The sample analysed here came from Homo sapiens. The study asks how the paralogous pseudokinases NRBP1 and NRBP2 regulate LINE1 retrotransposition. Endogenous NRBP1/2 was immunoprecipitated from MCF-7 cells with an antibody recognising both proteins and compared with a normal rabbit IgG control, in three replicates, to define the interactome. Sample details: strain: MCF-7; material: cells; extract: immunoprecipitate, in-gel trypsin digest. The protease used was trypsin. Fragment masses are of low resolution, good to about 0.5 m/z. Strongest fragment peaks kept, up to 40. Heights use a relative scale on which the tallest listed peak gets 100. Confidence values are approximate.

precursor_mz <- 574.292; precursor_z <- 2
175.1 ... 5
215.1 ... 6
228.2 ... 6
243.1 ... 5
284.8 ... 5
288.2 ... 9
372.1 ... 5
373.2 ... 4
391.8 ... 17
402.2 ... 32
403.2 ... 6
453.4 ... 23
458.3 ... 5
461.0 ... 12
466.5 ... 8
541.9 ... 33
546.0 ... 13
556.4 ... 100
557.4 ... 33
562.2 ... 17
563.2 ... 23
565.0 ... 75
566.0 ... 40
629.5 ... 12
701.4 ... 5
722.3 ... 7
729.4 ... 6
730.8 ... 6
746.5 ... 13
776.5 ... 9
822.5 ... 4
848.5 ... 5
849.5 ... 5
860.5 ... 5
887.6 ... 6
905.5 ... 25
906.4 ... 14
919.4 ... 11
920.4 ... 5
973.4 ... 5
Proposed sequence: LEEM[Oxidation]NINIR
ID confidence: 99%
Other possibilities: none in contention
Mods: oxidation on M4
Molecular formula: C47H82N14O17S
Monoisotopic mass: 1146.5703 Da
Share of listed intensity explained: 42%
Bond coverage: 6 of 8
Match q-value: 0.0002
From protein: Pericentrin (PCNT, O95613)
Protein positions: 1567-1575
Taxon: Homo sapiens
Precursor neutral mass: 1146.569 Da
Peak identities:
y1 175.1
a2 215.1
b2 243.1
y2 288.2
b3 372.1
y3 402.2
y3 M+1 403.2
y7++ 453.4
precursor-H2O++ 565.0
y5 629.5
b6-NH3 729.4
b6 746.5
y6 776.5
b7 860.5
y7-H2O 887.6
y7 905.5
y7 M+1 906.4
b8 973.4